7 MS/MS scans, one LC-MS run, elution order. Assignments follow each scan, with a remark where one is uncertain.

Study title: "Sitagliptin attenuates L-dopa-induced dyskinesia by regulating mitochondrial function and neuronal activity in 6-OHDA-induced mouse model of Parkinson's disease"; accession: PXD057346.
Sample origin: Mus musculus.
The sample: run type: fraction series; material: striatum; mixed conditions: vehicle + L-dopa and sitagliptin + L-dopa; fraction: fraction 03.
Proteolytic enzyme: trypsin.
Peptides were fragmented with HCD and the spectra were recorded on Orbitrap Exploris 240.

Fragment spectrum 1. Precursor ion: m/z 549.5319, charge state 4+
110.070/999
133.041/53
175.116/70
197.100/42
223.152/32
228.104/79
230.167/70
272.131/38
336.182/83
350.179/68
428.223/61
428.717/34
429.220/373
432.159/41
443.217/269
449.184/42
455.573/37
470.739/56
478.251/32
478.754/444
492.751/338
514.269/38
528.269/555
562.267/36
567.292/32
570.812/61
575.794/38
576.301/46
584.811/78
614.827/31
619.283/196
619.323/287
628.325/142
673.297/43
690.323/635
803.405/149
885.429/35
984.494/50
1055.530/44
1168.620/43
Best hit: (tmt)-SSH(cam)TWVALSHIAGLC(cam)NR [0.70]
Interpreted peaks:
- imm H, 110.070
- y6, 690.323
- b7^2, 528.269
- b6^2, 492.751
- b9-H2O^2, 619.323
- b5^2, 443.217
- y5, 619.283
- y7, 803.405
- b9^2, 628.325
- b8^2, 584.811
- whole tag, 230.167
- y1, 175.116
- b4^2, 350.179
- y8^2, 470.739
- imm C(cam), 133.041
- b6, 984.494
- b7, 1055.530
- b8, 1168.620
- y6-NH3, 673.297
- y3, 449.184
- y3-NH3, 432.159
- y2-NH3, 272.131
- y4, 562.267
- b5, 885.429

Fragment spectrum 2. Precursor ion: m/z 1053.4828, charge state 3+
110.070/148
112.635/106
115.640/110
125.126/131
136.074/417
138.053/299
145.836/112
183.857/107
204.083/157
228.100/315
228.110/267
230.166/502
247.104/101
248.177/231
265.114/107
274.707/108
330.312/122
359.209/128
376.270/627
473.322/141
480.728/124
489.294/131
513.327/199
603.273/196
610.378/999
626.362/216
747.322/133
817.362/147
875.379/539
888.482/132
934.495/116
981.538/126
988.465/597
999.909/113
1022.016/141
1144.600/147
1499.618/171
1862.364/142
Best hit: (tmt)-EEN(deam)GSQLYTTNMC(cam)AGQYEELPHK(tmt) [0.90]
Calculated monoisotopic mass: 3157.4738 Da | Precursor mass error: -14.9 ppm | Intensity explained: 58% | Protein match: Metabotropic glycine receptor (Gpr158, Q8C419) | Protein positions: 1095-1117
Interpreted peaks:
- y3, 610.378
- y1, 376.270
- b7, 988.465
- b6, 875.379
- whole tag, 230.166
- imm Y, 136.074
- y2, 513.327
- b3, 603.273
- imm H, 110.070
- y7, 1144.600
- b5, 747.322
- b1, 359.209
- y6, 981.538
- int YT, 265.114
- int YT-H2O, 247.104

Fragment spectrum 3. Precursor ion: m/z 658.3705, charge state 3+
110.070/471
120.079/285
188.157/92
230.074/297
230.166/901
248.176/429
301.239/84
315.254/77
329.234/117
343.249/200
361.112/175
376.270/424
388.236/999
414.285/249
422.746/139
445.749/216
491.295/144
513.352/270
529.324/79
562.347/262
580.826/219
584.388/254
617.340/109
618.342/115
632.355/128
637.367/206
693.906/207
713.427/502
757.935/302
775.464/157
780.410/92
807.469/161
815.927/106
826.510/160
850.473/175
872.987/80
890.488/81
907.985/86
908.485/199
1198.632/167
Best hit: (tmt)-LAVAELQEN(deam)GRWK(tmt) [0.99]
Calculated monoisotopic mass: 1972.1148 Da | Precursor mass error: -12.7 ppm | Intensity explained: 54% | Protein match: Glucose 1,6-bisphosphate synthase (Pgm2l1, Q8CAA7) | Protein positions: 338-350
Interpreted peaks:
- y4^2, 388.236
- whole tag, 230.166
- b5, 713.427
- y1, 376.270
- b3, 513.352
- y2, 562.347
- b4, 584.388
- b2, 414.285
- y5^2, 445.749
- b1, 343.249
- b9, 1198.632
- b6, 826.510
- y4, 775.464
- y12^2, 815.927
- y11^2, 780.410
- y5, 890.488
- a1, 315.254

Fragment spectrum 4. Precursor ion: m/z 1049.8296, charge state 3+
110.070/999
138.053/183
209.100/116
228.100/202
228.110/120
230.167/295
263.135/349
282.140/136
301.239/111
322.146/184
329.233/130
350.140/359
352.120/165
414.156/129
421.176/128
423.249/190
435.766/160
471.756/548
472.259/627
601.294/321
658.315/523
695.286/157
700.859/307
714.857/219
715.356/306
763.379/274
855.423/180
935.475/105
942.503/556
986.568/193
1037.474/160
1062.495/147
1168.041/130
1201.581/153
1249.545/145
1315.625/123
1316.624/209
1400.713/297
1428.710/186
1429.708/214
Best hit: (tmt)-VVGGREN(deam)GSDNLPPSPGSGDQTLPDHAPF [0.85]
Calculated monoisotopic mass: 3146.5108 Da | Precursor mass error: -13.9 ppm | Intensity explained: 74% | Protein match: Tumor protein D54 (Tpd52l2, Q9CYZ2) | Protein positions: 192-220
Interpreted peaks:
- imm H, 110.070
- b7^2 M+1, 472.259
- b7, 942.503
- b7^2, 471.756
- b11^2, 658.315
- int PDH, 350.140
- y2, 263.135
- b10^2, 601.294
- b12^2 M+1, 715.356
- a12, 1400.713
- whole tag, 230.167
- b13^2, 763.379
- b12^2, 714.857
- b12 M+1, 1429.708
- b12, 1428.710
- b15^2, 855.423
- b10, 1201.581
- int PPS, 282.140
- b1, 329.233
- b22-NH3^2, 1168.041
- int PGSGD, 414.156
- int PDHA, 421.176
- b11, 1315.625
- int HA, 209.100
- a1, 301.239

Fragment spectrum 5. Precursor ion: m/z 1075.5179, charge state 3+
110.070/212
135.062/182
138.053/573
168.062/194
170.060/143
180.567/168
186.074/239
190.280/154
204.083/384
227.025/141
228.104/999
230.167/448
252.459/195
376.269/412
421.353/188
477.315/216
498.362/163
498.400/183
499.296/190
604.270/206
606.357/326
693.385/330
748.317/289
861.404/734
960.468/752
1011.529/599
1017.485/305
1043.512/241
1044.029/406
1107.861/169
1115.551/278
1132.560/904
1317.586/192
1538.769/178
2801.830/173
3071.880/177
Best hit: (tmt)-N(deam)GSDSGLVGSGSSISDLESLPNNNSETK(tmt) [0.85]
Calculated monoisotopic mass: 3223.5734 Da | Precursor mass error: -12.9 ppm | Intensity explained: 44% | Protein match: Interferon gamma receptor 1 (Ifngr1, P15261) | Protein positions: 400-427
Interpreted peaks:
- y8, 1132.560
- b8, 960.468
- b7, 861.404
- whole tag, 230.167
- y1, 376.269
- y4, 693.385
- y3, 606.357
- b9, 1017.485
- b6, 748.317
- y2, 477.315
- b4, 604.270
- b13-H2O, 1317.586

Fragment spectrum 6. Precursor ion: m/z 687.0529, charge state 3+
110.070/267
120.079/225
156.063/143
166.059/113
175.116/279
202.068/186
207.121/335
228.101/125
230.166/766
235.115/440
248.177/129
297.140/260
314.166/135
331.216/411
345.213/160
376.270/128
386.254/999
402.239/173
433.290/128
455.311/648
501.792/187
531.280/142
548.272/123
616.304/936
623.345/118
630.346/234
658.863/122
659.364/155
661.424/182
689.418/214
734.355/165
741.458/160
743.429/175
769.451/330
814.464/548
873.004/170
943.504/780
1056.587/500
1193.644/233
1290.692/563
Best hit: (tmt)-TLPK(succ)PHLEAIVENLR [0.85]
Calculated monoisotopic mass: 2058.1676 Da | Precursor mass error: -14.9 ppm | Intensity explained: 58% | Protein match: ATP-dependent 6-phosphofructokinase, liver type (Pfkl, P12382) | Protein positions: 471-485
Interpreted peaks:
- y8, 943.504
- whole tag, 230.166
- y11, 1290.692
- y7, 814.464
- y9, 1056.587
- int PH, 235.115
- b1, 331.216
- int PH-CO, 207.121
- b4, 769.451
- y1, 175.116
- imm H, 110.070
- y5, 630.346
- y10, 1193.644
- y6, 743.429
- y3, 402.239
- a4, 741.458
- b9^2 M+1, 659.364
- y4, 531.280
- int LEA, 314.166
- int PHLEA, 548.272
- b9^2, 658.863
- b8^2, 623.345

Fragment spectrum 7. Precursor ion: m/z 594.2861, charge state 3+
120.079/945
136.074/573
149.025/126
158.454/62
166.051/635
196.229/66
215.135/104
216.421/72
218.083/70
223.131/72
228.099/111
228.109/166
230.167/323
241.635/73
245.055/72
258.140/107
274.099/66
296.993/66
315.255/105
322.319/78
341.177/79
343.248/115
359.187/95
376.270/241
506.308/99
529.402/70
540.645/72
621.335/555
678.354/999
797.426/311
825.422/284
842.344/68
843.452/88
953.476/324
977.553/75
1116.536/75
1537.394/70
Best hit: (tmt)-LYDGFQYLTN(deam)GIM(ox) [0.90]
Calculated monoisotopic mass: 1779.8592 Da | Precursor mass error: -12.8 ppm | Intensity explained: 73% | Protein match: Phosphatidylinositol 4-kinase beta (Pi4kb, Q8BKC8) | Protein positions: 804-816
Interpreted peaks:
- b4, 678.354
- imm F, 120.079
- y1, 166.051
- imm Y, 136.074
- b3, 621.335
- b6, 953.476
- whole tag, 230.167
- a5, 797.426
- b5, 825.422
- b1, 343.248
- a1, 315.255
- y2-CH4SO, 215.135
- b2, 506.308
- b7, 1116.536
- int TN(deam)G, 274.099